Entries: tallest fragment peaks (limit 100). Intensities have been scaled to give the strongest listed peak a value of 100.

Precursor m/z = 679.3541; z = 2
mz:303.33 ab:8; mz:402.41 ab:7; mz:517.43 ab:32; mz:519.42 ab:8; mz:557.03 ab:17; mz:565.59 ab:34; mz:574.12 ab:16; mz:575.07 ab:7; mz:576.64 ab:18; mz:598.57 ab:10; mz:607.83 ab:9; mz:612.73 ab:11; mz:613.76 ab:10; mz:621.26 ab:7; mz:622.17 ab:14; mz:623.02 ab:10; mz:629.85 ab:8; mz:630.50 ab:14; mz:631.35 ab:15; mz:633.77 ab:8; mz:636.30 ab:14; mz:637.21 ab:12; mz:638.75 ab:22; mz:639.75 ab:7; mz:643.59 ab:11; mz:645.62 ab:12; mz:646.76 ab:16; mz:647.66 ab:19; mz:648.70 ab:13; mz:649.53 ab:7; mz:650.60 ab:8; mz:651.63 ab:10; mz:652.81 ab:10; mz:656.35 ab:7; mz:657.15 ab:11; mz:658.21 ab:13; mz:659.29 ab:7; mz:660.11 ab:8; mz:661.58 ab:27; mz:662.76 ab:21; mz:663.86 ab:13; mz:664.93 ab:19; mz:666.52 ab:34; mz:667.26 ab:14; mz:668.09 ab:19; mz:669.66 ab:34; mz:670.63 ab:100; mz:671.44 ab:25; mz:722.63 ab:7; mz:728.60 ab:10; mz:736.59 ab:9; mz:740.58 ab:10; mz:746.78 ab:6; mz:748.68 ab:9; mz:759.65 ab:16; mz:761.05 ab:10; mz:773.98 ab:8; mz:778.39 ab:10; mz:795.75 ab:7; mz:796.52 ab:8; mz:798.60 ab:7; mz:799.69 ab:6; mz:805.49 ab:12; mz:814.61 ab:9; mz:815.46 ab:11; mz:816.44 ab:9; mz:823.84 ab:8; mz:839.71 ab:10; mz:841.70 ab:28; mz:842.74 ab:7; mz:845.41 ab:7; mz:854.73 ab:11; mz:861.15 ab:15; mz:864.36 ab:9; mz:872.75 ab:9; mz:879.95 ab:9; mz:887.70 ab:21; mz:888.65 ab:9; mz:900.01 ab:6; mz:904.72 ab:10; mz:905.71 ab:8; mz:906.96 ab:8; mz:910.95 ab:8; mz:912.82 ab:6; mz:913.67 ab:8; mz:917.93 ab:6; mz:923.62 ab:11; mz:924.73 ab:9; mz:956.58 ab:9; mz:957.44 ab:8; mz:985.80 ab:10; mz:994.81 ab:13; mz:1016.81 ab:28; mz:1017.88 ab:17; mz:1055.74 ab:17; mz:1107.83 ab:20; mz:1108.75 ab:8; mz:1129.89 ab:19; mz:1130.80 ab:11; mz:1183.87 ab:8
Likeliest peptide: DIIEQELDVQR
Chance of being right: 0.99
Modifications: none
Calculated mass: 1356.6885 Da
Error: +3.8 ppm
Intensity explained: 31%
Source protein: Thioredoxin domain-containing protein (SELMODRAFT_182565, D8RQF8)
Position in protein: 122-132
Neutral mass: 1356.694 Da
Order not fixed by the main ion series: none
Peak identities: 670.63 is parent-H2O²⁺, 565.59 is y(9)²⁺, 517.43 is y(4), 841.70 is b(7), 1016.81 is y(8), 887.70 is y(7), 1129.89 is y(9), 1055.74 is b(9), 1017.88 is y(8) M+1, 759.65 is y(6), 622.17 is y(10)²⁺, 630.50 is y(5), 1130.80 is y(9) M+1, 728.60 is b(6), 956.58 is b(8), 888.65 is y(7) M+1, 1183.87 is b(10), 303.33 is y(2), 402.41 is y(3), 842.74 is b(7) M+1

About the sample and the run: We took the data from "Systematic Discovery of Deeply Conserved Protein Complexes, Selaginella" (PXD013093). The sample under study is from Selaginella moellendorffii. Conditions of this sample: run type: fraction series; material: green tissue; extract: native protein extract, size exclusion chromatography; fraction: SEC fraction 06. enzyme=trypsin. MS/MS acquired on Orbitrap Fusion Lumos. Fragment masses are of low resolution, good to about 0.5 m/z.